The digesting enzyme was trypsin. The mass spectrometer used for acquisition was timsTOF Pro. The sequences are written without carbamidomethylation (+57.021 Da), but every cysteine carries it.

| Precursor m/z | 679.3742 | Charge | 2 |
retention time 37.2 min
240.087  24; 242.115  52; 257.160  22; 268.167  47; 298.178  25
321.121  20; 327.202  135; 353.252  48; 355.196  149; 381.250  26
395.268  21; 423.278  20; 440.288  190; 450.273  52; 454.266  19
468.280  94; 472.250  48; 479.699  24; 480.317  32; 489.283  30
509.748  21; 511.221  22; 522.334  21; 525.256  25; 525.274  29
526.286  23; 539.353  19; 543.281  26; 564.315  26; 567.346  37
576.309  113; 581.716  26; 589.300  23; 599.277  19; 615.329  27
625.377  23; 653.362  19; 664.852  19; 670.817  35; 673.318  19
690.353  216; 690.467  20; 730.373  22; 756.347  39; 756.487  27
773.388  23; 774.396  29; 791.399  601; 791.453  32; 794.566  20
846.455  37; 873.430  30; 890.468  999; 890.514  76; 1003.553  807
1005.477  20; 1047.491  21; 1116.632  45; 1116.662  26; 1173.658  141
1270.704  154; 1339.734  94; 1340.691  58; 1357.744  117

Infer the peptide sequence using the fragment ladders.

At charge 2+, a precursor m/z of 679.3742 gives a neutral mass of 1356.734 Da.

Start at 19.018 (water plus a proton) and follow the y series from the C-terminus:
y ion 489.283: +470.265 = an unread stretch
y ion 576.309: +87.026 = S
y ion 690.353: +114.044 = N
y ion 791.399: +101.046 = T
y ion 890.468: +99.069 = V
y ion 1003.553: +113.085 = L/I
y ion 1116.632: +113.079 = L/I
y ion 1173.658: +57.026 = G
y ion 1270.704: +97.046 = P
Remaining mass between the last y ion and MH+: 87.04 = S

The b series goes from the N-terminus, and its starting value is a proton (1.007):
b ion 242.115: +241.108 = an unread stretch
b ion 355.196: +113.081 = L/I
b ion 468.280: +113.084 = L/I
b ion 567.346: +99.066 = V

What the steps support is SPGLLVTNS[gap 470.265]; they leave the rest open. I and L are not distinguished.

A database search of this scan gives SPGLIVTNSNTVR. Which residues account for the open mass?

NTVR accounts for the 470.265 gap (calc. 470.260).
The whole peptide comes to 1356.736 Da, against 1356.734 measured.

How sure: 0.99
Fragment annotation: 489.28 y4, 576.31 y5, 690.35 y6, 791.40 y7, 890.47 y8, 1003.55 y9, 1116.63 y10, 1173.66 y11, 1270.70 y12, 242.12 b3, 355.20 b4, 468.28 b5, 567.35 b6, 257.16 y2-NH3, 472.25 y4-NH3, 673.32 y6-NH3, 773.39 y7-H2O, 873.43 y8-NH3, 450.27 b5-H2O, 327.20 a4, 440.29 a5, 539.35 a6, 1357.74 parent, 268.17 internal-PGL, 381.25 internal-PGLI, 480.32 internal-PGLIV